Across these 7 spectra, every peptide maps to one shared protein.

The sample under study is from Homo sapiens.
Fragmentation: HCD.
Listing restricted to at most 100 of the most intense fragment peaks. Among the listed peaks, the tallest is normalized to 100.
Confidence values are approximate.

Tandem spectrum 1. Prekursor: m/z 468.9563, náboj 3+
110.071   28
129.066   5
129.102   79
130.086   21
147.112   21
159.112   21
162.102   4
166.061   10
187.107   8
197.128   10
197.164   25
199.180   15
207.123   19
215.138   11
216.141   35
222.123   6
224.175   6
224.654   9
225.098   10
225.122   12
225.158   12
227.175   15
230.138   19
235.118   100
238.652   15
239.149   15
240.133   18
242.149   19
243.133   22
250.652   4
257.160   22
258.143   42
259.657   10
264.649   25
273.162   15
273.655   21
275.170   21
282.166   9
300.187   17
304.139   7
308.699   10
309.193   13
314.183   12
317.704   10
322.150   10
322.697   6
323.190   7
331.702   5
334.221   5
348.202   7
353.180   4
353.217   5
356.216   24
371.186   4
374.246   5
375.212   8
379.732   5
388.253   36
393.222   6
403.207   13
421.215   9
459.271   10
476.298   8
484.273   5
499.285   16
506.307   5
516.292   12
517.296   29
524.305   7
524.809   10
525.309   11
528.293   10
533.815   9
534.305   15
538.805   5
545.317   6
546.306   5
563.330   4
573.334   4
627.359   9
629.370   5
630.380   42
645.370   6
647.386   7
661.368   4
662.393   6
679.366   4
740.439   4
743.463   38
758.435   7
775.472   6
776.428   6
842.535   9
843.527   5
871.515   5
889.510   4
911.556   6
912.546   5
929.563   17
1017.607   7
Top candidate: KLPHSVLLEIQK
Reliability: secure, 99%
Annotated peaks: y1-H2O at 129.102 | y5 at 630.380 | y2-NH3 at 258.143 | y6 at 743.463 | y3 at 388.253 | y4 at 517.296 | Imm-H at 110.071 | int(LLE) at 356.216 | y2-H2O at 257.160 | y1 at 147.112 | b5-NH3^2+ at 273.655 | y2 at 275.170 | y1-NH3 at 130.086 | b4-NH3^2+ at 230.138 | y8 at 929.563 | y4-H2O at 499.285 | int(PHSVL) at 534.305 | b5-H2O^2+ at 273.162 | b4^2+ at 238.652 | b2-NH3 at 225.158 | y9-H2O^2+ iso1 at 525.309 | int(PHS) at 322.150 | y9-H2O^2+ at 524.809 | b4-NH3 at 459.271 | b5^2+ at 282.166 | y9^2+ at 533.815 | y7 at 842.535 | int(PHSV) at 421.215 | b4 at 476.298 | b6-NH3^2+ at 323.190 | int(PHS-H2O) at 304.139 | int(PHSVLL) at 647.386 | b9 at 1017.607 | int(LPH) at 348.202 | b6-NH3 at 645.370 | b2-H2O at 224.175 | b6-H2O^2+ at 322.697 | y8-H2O at 911.556 | b5-H2O at 545.317 | b6 at 662.393 | b7 at 775.472 | int(LEIQ) at 484.273 | b5-NH3 at 546.306 | b6^2+ at 331.702 | b7-NH3^2+ at 379.732 | b5 at 563.330 | y10-H2O^2+ at 573.334

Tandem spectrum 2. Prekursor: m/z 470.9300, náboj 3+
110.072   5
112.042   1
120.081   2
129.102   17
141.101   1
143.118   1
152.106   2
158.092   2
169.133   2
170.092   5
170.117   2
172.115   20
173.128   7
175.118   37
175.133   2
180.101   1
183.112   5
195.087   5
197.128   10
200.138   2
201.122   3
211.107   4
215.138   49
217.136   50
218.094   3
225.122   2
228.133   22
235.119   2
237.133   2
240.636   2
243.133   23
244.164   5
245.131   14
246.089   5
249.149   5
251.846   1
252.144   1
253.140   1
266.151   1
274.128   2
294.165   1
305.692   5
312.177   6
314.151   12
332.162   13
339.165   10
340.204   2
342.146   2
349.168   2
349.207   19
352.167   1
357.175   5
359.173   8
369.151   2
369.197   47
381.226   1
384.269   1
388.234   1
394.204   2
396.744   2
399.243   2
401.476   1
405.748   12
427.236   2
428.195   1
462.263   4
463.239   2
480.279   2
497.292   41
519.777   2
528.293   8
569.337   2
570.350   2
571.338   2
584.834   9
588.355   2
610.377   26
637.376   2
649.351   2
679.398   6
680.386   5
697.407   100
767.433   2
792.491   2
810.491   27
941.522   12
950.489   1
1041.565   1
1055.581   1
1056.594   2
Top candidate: LELNMLSLKGHR
Reliability: probable, 90%
Annotated peaks: y6 at 697.407 | int(ML-CO) at 217.136 | a2 at 215.138 | y3 at 369.197 | y4 at 497.292 | y1 at 175.118 | y7 at 810.491 | y5 at 610.377 | b2 at 243.133 | int(LN) at 228.133 | y6^2+ at 349.207 | int(ML) at 245.131 | int(MLS) at 332.162 | y7^2+ at 405.748 | int(MLS-H2O) at 314.151 | y8 at 941.522 | int(ELN-H2O) at 339.165 | y10^2+ at 584.834 | y9^2+ at 528.293 | int(LNM) at 359.173 | int(LS-CO) at 173.128 | y2 at 312.177 | y6-H2O at 679.398 | y6-NH3 at 680.386 | Imm-H at 110.072 | y5^2+ at 305.692 | int(GH) at 195.087 | int(NM) at 246.089 | int(ELN) at 357.175 | y4^2+ at 249.149 | int(LS-H2O) at 183.112 | y8-H2O^2+ at 462.263 | int(NM-CO) at 218.094 | int(LS) at 201.122 | y11^2+ at 649.351 | b2-H2O at 225.122 | y9-NH3^2+ at 519.777 | int(LN-CO) at 200.138 | y1-NH3 at 158.092 | y6-H2O^2+ at 340.204 | y7-H2O^2+ at 396.744 | y4-NH3^2+ at 240.636 | y9 at 1055.581 | y3-NH3 at 352.167 | y2-H2O at 294.165

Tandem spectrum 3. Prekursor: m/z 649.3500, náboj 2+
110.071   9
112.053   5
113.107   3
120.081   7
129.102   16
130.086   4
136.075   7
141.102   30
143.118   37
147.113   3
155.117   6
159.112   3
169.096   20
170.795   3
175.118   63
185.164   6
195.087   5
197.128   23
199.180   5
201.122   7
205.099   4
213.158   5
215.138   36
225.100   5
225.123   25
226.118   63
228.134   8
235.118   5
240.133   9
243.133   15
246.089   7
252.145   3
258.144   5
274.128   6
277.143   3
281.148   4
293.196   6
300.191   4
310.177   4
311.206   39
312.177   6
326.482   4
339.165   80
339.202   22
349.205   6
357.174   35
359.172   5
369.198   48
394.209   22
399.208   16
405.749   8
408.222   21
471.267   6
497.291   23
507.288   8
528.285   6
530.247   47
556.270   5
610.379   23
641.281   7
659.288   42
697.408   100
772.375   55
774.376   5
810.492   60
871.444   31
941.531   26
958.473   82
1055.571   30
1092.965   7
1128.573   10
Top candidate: ELNMLSLKGHR
Reliability: probable, 90%
Annotated peaks: y6 at 697.408 | b3-H2O at 339.165 | y1 at 175.118 | y7 at 810.492 | y3 at 369.198 | a2 at 215.138 | b3 at 357.174 | y9 at 1055.571 | y8 at 941.531 | b2-H2O at 225.123 | y4 at 497.291 | y5 at 610.379 | b2 at 243.133 | Imm-H at 110.071 | int(LN) at 228.134 | y7^2+ at 405.749 | int(NM) at 246.089 | int(LS) at 201.122 | y6^2+ at 349.205 | y2 at 312.177 | y9^2+ at 528.285 | y8^2+ at 471.267 | int(LNM) at 359.172 | int(GH) at 195.087

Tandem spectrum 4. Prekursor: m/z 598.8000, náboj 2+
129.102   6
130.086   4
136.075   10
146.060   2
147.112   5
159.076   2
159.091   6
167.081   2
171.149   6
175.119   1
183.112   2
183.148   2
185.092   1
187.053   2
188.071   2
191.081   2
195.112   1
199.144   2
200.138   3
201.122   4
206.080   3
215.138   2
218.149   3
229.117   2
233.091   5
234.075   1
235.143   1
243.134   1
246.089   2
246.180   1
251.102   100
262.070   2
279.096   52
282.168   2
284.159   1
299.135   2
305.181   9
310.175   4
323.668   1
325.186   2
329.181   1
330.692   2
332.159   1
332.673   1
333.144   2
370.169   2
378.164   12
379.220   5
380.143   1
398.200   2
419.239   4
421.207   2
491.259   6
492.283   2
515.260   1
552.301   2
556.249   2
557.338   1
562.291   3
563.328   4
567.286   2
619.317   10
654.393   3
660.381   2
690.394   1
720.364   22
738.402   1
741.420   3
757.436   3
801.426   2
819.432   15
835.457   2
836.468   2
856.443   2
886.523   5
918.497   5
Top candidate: DYVVTGAWSAK
Reliability: secure, 99%
Annotated peaks: a2 at 251.102 | b2 at 279.096 | y7 at 720.364 | y8 at 819.432 | b3 at 378.164 | y6 at 619.317 | Imm-Y at 136.075 | y3 at 305.181 | Imm-W at 159.091 | y1-H2O at 129.102 | int(VV-CO) at 171.149 | y4 at 491.259 | y1 at 147.112 | y9 at 918.497 | y2-NH3 at 201.122 | y1-NH3 at 130.086 | y2-H2O at 200.138 | y5 at 562.291 | y2 at 218.149 | y8-H2O at 801.426 | int(VV) at 199.144 | int(TG) at 159.076 | int(VTGA) at 329.181

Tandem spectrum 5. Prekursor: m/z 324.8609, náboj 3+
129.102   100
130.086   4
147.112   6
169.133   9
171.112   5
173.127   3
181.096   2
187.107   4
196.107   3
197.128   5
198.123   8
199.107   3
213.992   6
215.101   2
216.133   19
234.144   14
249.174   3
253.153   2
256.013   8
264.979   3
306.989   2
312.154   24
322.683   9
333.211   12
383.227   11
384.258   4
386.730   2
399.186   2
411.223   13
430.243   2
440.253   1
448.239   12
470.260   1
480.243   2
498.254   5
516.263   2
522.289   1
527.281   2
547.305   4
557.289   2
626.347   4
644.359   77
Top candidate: LSKPVDVSK
Reliability: secure, 99%
Annotated peaks: y1-H2O at 129.102 | y6 at 644.359 | int(PVD) at 312.154 | y2-H2O at 216.133 | y2 at 234.144 | int(PVDV) at 411.223 | y4 at 448.239 | y3 at 333.211 | y6^2+ at 322.683 | int(PV-CO) at 169.133 | y1 at 147.112 | int(PVDVS) at 498.254 | int(PV) at 197.128 | y6-H2O at 626.347 | y1-NH3 at 130.086 | y5 at 547.305 | int(VS) at 187.107 | a2 at 173.127 | int(VD) at 215.101 | y7^2+ at 386.730 | y8^2+ at 430.243

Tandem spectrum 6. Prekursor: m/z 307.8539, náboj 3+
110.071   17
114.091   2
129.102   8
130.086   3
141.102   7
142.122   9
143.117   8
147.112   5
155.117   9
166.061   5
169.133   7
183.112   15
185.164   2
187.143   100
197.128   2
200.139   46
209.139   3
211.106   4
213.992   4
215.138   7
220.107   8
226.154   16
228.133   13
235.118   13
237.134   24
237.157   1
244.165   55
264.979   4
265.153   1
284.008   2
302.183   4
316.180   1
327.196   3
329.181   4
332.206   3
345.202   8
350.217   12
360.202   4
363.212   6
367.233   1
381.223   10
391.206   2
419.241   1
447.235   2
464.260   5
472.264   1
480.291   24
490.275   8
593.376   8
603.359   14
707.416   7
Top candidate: TINIVHPK
Reliability: secure, 99%
Annotated peaks: a2 at 187.143 | y2 at 244.165 | int(IN-CO) at 200.139 | y4 at 480.291 | int(VH) at 237.134 | Imm-H at 110.071 | y2-H2O at 226.154 | int(HP) at 235.118 | int(IN) at 228.133 | int(IVH) at 350.217 | y3 at 381.223 | y1-H2O at 129.102 | y5 at 593.376 | y6 at 707.416 | b2 at 215.138 | y3-H2O at 363.212 | y1 at 147.112 | int(NIVH) at 464.260 | precursor-NH3^3+ at 302.183 | b3 at 329.181 | y1-NH3 at 130.086 | int(VH-CO) at 209.139 | b2-H2O at 197.128

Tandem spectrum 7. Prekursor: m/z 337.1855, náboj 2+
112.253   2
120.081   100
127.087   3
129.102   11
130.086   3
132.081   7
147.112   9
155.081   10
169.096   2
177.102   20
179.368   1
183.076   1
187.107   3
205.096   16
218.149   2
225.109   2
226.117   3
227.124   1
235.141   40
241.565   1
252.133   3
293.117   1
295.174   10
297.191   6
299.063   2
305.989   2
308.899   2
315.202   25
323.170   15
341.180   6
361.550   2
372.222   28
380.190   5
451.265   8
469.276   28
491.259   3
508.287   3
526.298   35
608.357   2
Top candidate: FGPGPAK
Reliability: secure, 99%
Annotated peaks: Imm-F at 120.081 | y5^2+ at 235.141 | y6 at 526.298 | y5 at 469.276 | y4 at 372.222 | y3 at 315.202 | a2 at 177.102 | b2 at 205.096 | int(PGPA) at 323.170 | y1-H2O at 129.102 | int(GP) at 155.081 | y1 at 147.112 | y3-H2O at 297.191 | y1-NH3 at 130.086 | int(GPA) at 226.117 | int(GP-CO) at 127.087 | int(PGP) at 252.133 | y2 at 218.149 | int(PA) at 169.096

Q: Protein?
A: Phosphoserine aminotransferase (PSAT1, Q9Y617).

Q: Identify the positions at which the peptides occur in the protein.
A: FGPGPAK (10-16), KLPHSVLLEIQK (16-27), DYVVTGAWSAK (100-110), TINIVHPK (120-127), LSKPVDVSK (182-190), LELNMLSLKGHR (325-336), ELNMLSLKGHR (326-336).

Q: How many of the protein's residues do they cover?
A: 16% (58 of 370 residues).